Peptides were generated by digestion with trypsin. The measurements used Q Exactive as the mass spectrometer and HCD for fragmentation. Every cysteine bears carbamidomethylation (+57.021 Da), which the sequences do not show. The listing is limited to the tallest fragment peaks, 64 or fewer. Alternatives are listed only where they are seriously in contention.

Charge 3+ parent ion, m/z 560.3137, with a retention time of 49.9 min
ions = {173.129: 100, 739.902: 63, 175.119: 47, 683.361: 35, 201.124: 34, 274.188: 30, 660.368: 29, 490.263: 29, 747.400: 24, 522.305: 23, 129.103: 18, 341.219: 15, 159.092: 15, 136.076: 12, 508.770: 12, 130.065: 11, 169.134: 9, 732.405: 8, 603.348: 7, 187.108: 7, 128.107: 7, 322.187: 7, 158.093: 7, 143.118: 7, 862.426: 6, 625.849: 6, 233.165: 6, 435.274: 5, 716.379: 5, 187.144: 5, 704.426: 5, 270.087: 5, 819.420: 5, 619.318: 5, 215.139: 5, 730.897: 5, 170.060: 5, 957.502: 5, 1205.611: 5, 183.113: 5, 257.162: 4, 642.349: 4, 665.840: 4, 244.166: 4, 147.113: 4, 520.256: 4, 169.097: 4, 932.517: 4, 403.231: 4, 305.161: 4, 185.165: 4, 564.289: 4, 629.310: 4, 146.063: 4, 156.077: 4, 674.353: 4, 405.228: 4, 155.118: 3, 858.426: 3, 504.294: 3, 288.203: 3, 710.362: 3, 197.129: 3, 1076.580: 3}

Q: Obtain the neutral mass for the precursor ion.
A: By the relation M = (m/z − 1.00728) × 3, M is 1677.919 Da.

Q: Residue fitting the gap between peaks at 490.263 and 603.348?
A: Observed 113.085, residue mass 113.084, matched to leucine or isoleucine (L/I).

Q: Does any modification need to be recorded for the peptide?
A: Nope.

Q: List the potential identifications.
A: SLFRTVLDSGISEVR, 99%

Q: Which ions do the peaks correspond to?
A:
y1	175.119
y2	274.188
y3	403.231
y4	490.263
y5	603.348
y6	660.368
y7	747.400
y8	862.426
y13++	739.902
b2	201.124
b4	504.294
b8	932.517
b10	1076.580
y1-NH3	158.093
y2-NH3	257.162
y9-H2O	957.502
y13-H2O++	730.897
b2-H2O	183.113
a2	173.129
int FRT	405.228